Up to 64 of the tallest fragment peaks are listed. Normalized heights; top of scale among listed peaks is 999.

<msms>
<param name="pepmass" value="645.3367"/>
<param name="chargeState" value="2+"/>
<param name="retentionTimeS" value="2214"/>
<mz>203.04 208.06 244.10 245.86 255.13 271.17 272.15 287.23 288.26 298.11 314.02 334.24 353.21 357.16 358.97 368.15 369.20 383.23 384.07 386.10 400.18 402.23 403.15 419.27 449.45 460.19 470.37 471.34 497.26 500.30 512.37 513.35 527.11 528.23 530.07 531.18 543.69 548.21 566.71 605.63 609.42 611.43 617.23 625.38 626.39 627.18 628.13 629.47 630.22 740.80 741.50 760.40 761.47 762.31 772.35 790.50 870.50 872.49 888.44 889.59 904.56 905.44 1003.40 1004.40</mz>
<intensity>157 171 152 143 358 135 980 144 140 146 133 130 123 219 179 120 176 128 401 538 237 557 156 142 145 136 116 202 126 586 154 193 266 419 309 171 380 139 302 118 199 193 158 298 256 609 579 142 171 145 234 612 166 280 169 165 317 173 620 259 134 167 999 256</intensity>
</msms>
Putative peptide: GTKDQIFNNPR, 99%
Formula: C55H88N18O18; Explained intensity: 47%; Bond coverage: 7 of 10
Peak identities:
272.15,y2
386.10,y3
500.30,y4
760.40,y6
888.44,y7
1003.40,y8
566.71,y9++
287.23,b3
402.23,b4
530.07,b5
790.50,b7
904.56,b8
368.15,y3-H2O
369.20,y3-NH3
384.07,b4-H2O
625.38,b6-H2O
772.35,b7-H2O
403.15,b4 13C
761.47,y6 13C
889.59,y7 13C
1004.40,y8 13C

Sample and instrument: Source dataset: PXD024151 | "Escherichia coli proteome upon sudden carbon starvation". Organism(s): Escherichia coli. Cleaved with trypsin. For these measurements the instrument was LTQ Orbitrap Elite and fragmentation was done by CID. MS2 resolution: low (0.5 m/z tolerance).